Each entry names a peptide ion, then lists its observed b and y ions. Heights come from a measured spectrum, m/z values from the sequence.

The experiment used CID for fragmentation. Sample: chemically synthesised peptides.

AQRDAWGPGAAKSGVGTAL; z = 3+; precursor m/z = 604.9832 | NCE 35
200.103 (1) "b2"
203.139 (5) "y2"
236.119 (1) "b4++"
304.187 (1) "y3"
356.204 (1) "b3"
361.208 (3) "y4"
364.677 (3) "b6++"
393.188 (3) "b7++"
402.235 (1) "y9++"
437.753 (1) "y10++"
441.714 (7) "b8++"
460.277 (3) "y5"
470.225 (10) "b9++"
471.231 (2) "b4"
505.744 (38) "b10++"
514.790 (45) "y12++"
517.298 (2) "y6"
541.262 (17) "b11++"
542.268 (14) "b5"
543.301 (24) "y13++"
604.330 (1) "y7"
605.310 (1) "b12++"
636.341 (3) "y14++"
648.826 (5) "b13++"
677.337 (8) "b14++"
726.871 (37) "b15++"
728.347 (26) "b6"
729.373 (8) "y16++"
732.425 (16) "y8"
755.381 (10) "b16++"
785.369 (32) "b7"
803.462 (20) "y9"
805.905 (73) "b17++"
841.424 (100) "b18++"
871.453 (1) "y18++"
874.499 (5) "y10"
882.422 (1) "b8"
931.521 (4) "y11"
939.443 (1) "b9"
1010.480 (3) "b10"
1028.573 (2) "y12"
1081.517 (3) "b11"
1085.595 (1) "y13"

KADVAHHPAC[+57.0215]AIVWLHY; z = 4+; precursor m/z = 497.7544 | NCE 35
158.087 (1) "b3++"
160.074 (1) "y2++"
182.081 (1) "y1"
208.115 (1) "b6+++"
243.140 (1) "b5++"
286.152 (1) "b8+++"
309.831 (15) "b9+++"
315.166 (1) "b3"
319.140 (2) "y2"
359.190 (23) "y5++"
363.175 (8) "b10+++"
380.198 (2) "b7++"
386.854 (24) "b11+++"
414.235 (1) "b4"
415.732 (100) "y6++"
424.549 (30) "b12+++"
428.725 (1) "b8++"
432.224 (9) "y3"
451.250 (1) "y7++"
456.229 (1) "y11+++"
457.571 (25) "b13+++"
464.243 (4) "b9++"
485.272 (1) "b5"
501.915 (1) "y12+++"
519.598 (3) "b14+++"
531.266 (1) "y8++"
544.259 (7) "b10++"
557.293 (1) "b15+++"
558.617 (1) "y14+++"
566.784 (1) "y9++"
579.777 (90) "b11++"
596.959 (1) "y15+++"
602.979 (3) "b16+++"
615.310 (2) "y10++"
618.303 (43) "y4"
622.331 (2) "b6"
636.319 (94) "b12++"
683.840 (1) "y11++"
685.854 (20) "b13++"
717.372 (55) "y5"
752.369 (1) "y12++"
759.390 (1) "b7"
778.893 (1) "b14++"
830.456 (2) "y6"
835.435 (1) "b15++"
856.442 (1) "b8"
901.493 (1) "y7"
927.480 (1) "b9"
1061.524 (1) "y8"

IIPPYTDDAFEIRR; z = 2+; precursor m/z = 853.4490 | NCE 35
324.228 (1) "b3"
331.220 (1) "y2"
421.281 (1) "b4"
444.304 (3) "y3"
453.743 (1) "y7++"
511.257 (1) "y8++"
561.781 (1) "y9++"
573.347 (1) "y4"
584.344 (1) "b5"
643.312 (4) "y10++"
691.839 (3) "y11++"
720.415 (1) "y5"
740.365 (100) "y12++"
766.393 (1) "b13++"
791.452 (20) "y6"
796.907 (2) "y13++"
800.419 (3) "b7"
906.479 (11) "y7"
915.446 (3) "b8"
986.483 (1) "b9"
1021.506 (1) "y8"
1122.554 (1) "y9"
1133.551 (1) "b10"
1262.594 (1) "b11"
1285.617 (1) "y10"
1375.678 (1) "b12"
1382.670 (1) "y11"
1479.723 (2) "y12"
1531.779 (3) "b13"

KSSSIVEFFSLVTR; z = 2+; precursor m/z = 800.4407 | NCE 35
276.167 (4) "y2"
303.166 (1) "b3"
366.200 (1) "b7++"
375.235 (7) "y3"
390.198 (3) "b4"
435.248 (1) "y7++"
439.735 (2) "b8++"
488.319 (6) "y4"
503.282 (11) "b5"
513.269 (1) "b9++"
549.303 (2) "y9++"
575.351 (24) "y5"
602.351 (11) "b6"
613.327 (1) "b11++"
649.361 (2) "y11++"
662.861 (1) "b12++"
713.385 (6) "b13++"
722.420 (33) "y6"
731.393 (15) "b7"
736.393 (8) "y13++"
869.488 (50) "y7"
878.462 (9) "b8"
998.531 (81) "y8"
1025.530 (9) "b9"
1097.599 (100) "y9"
1112.562 (4) "b10"
1210.683 (14) "y10"
1225.646 (5) "b11"
1297.715 (12) "y11"
1324.715 (6) "b12"
1384.747 (19) "y12"
1425.762 (3) "b13"
1471.779 (28) "y13"

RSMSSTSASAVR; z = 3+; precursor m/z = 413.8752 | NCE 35
173.116 (16) "y3++"
175.119 (19) "y1"
216.632 (6) "y4++"
231.610 (1) "b4++"
244.140 (5) "b2"
252.150 (11) "y5++"
274.187 (22) "y2"
275.126 (4) "b5++"
295.666 (24) "y6++"
325.650 (19) "b6++"
345.224 (36) "y3"
346.190 (23) "y7++"
369.166 (25) "b7++"
375.181 (6) "b3"
389.706 (20) "y8++"
404.685 (92) "b8++"
432.257 (100) "y4"
433.222 (22) "y9++"
448.201 (45) "b9++"
462.213 (9) "b4"
483.719 (22) "b10++"
503.294 (46) "y5"
533.253 (24) "b11++"
549.245 (11) "b5"
590.326 (32) "y6"
650.293 (23) "b6"
737.325 (11) "b7"
808.362 (2) "b8"
895.394 (1) "b9"
966.431 (1) "b10"

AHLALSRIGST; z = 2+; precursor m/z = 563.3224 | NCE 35
207.098 (2) "y2"
209.103 (52) "b2"
264.119 (1) "y3"
267.156 (1) "y5++"
322.187 (53) "b3"
367.214 (1) "y7++"
375.224 (11) "b7++"
377.203 (5) "y4"
393.224 (22) "b4"
402.732 (1) "y8++"
431.767 (16) "b8++"
459.274 (1) "y9++"
460.277 (13) "b9++"
503.793 (35) "b10++"
506.309 (30) "b5"
527.804 (20) "y10++"
533.304 (15) "y5"
593.341 (7) "b6"
620.336 (45) "y6"
733.420 (43) "y7"
749.442 (18) "b7"
804.457 (94) "y8"
862.526 (9) "b8"
917.541 (100) "y9"
919.547 (7) "b9"
1006.579 (1) "b10"

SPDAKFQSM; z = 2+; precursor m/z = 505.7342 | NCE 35
150.058 (10) "y1"
185.092 (16) "b2"
237.090 (44) "y2"
250.129 (1) "b5++"
300.119 (21) "b3"
356.178 (1) "y6++"
365.149 (3) "y3"
371.156 (23) "b4"
387.693 (4) "b7++"
413.692 (15) "y7++"
431.209 (23) "b8++"
462.218 (100) "y8++"
499.251 (9) "b5"
512.217 (2) "y4"
640.312 (33) "y5"
646.320 (10) "b6"
711.349 (29) "y6"
774.378 (75) "b7"
826.376 (61) "y7"
861.410 (35) "b8"
923.429 (1) "y8"

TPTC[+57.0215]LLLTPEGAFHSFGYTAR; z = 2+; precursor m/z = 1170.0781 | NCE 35
347.204 (1) "y3"
460.186 (1) "b4"
510.267 (1) "y4"
567.289 (3) "y5"
573.270 (2) "b5"
607.291 (1) "y11++"
686.354 (4) "b6"
714.357 (3) "y6"
720.339 (1) "y13++"
799.438 (7) "b7"
801.389 (10) "y7"
813.403 (1) "b15++"
827.405 (2) "y15++"
900.486 (6) "b8"
915.448 (3) "b17++"
938.448 (10) "y8"
940.489 (3) "y17++"
997.539 (2) "b9"
1020.504 (5) "y18++"
1047.504 (2) "b19++"
1071.028 (9) "y19++"
1085.516 (10) "y9"
1119.554 (4) "y20++"
1126.581 (9) "b10"
1156.553 (2) "y10"
1183.603 (2) "b11"
1213.575 (11) "y11"
1254.640 (1) "b12"
1342.617 (2) "y12"
1401.708 (2) "b13"
1439.670 (100) "y13"
1538.767 (6) "b14"
1540.718 (40) "y14"
1625.799 (3) "b15"
1653.802 (15) "y15"
1766.886 (5) "y16"
1772.868 (2) "b16"
1829.889 (1) "b17"
1879.970 (2) "y17"
1992.952 (1) "b18"

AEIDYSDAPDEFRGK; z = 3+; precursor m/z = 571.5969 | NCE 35
201.087 (7) "b2"
204.134 (1) "y2"
254.156 (1) "y4++"
314.171 (2) "b3"
318.677 (1) "y5++"
360.235 (1) "y3"
376.190 (1) "y6++"
424.717 (1) "y7++"
429.198 (1) "b4"
460.235 (3) "y8++"
507.304 (1) "y4"
517.749 (2) "y9++"
561.265 (6) "y10++"
592.261 (1) "b5"
636.346 (1) "y5"
642.796 (10) "y11++"
679.293 (1) "b6"
700.310 (38) "y12++"
751.373 (1) "y6"
755.328 (1) "b13++"
756.852 (100) "y13++"
783.839 (1) "b14++"
794.320 (1) "b7"
821.373 (2) "y14++"
848.426 (1) "y7"
865.357 (1) "b8"
919.463 (1) "y8"
962.410 (1) "b9"
1034.490 (1) "y9"
1077.437 (1) "b10"
1121.522 (1) "y10"
1206.480 (1) "b11"

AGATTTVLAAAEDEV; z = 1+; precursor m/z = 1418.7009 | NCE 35
503.246 (3) "b6"
602.314 (2) "b7"
633.273 (1) "y6"
704.310 (5) "y7"
715.398 (7) "b8"
786.436 (21) "b9"
817.394 (17) "y8"
857.473 (43) "b10"
916.462 (8) "y9"
928.510 (50) "b11"
1017.510 (13) "y10"
1057.552 (24) "b12"
1118.558 (6) "y11"
1172.579 (63) "b13"
1301.622 (100) "b14"
1347.664 (3) "y14"

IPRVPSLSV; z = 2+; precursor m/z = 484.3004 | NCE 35
205.118 (46) "y2"
211.144 (1) "b2"
282.187 (1) "b5++"
318.202 (4) "y3"
325.703 (4) "b6++"
367.245 (5) "b3"
379.232 (1) "y7++"
382.245 (11) "b7++"
405.234 (1) "y4"
425.761 (73) "b8++"
427.758 (46) "y8++"
466.314 (40) "b4"
502.287 (15) "y5"
563.366 (2) "b5"
601.356 (3) "y6"
650.398 (16) "b6"
757.457 (6) "y7"
763.482 (100) "b7"
850.515 (16) "b8"
854.509 (13) "y8"

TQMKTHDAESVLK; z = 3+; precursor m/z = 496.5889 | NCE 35
147.113 (1) "y1"
180.136 (1) "y3++"
230.114 (20) "b2"
245.128 (1) "b4++"
260.197 (5) "y2"
288.174 (1) "y5++"
295.652 (1) "b5++"
323.692 (1) "y6++"
359.265 (1) "y3"
361.154 (2) "b3"
364.181 (5) "b6++"
381.206 (1) "y7++"
421.695 (15) "b7++"
446.297 (6) "y4"
449.735 (5) "y8++"
457.213 (18) "b8++"
500.259 (1) "y9++"
521.735 (2) "b9++"
564.306 (12) "y10++"
565.251 (3) "b10++"
575.340 (5) "y5"
590.297 (1) "b5"
614.785 (7) "b11++"
629.827 (100) "y11++"
646.377 (15) "y6"
671.327 (7) "b12++"
693.856 (5) "y12++"
727.356 (1) "b6"
761.404 (16) "y7"
842.383 (1) "b7"
898.463 (2) "y8"
913.420 (1) "b8"
999.511 (6) "y9"
1042.462 (1) "b9"
1127.605 (1) "y10"
1129.494 (1) "b10"
1228.563 (1) "b11"

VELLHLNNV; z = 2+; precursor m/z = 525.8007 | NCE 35
229.118 (59) "b2"
232.129 (20) "y2"
342.202 (20) "b3"
346.172 (7) "y3"
353.218 (1) "b6++"
355.203 (1) "y6++"
410.240 (7) "b7++"
411.745 (8) "y7++"
455.286 (10) "b4"
459.256 (42) "y4"
467.261 (100) "b8++"
476.267 (8) "y8++"
592.345 (22) "b5"
596.315 (26) "y5"
705.429 (24) "b6"
709.399 (24) "y6"
819.472 (47) "b7"
822.483 (96) "y7"
933.515 (24) "b8"
951.526 (10) "y8"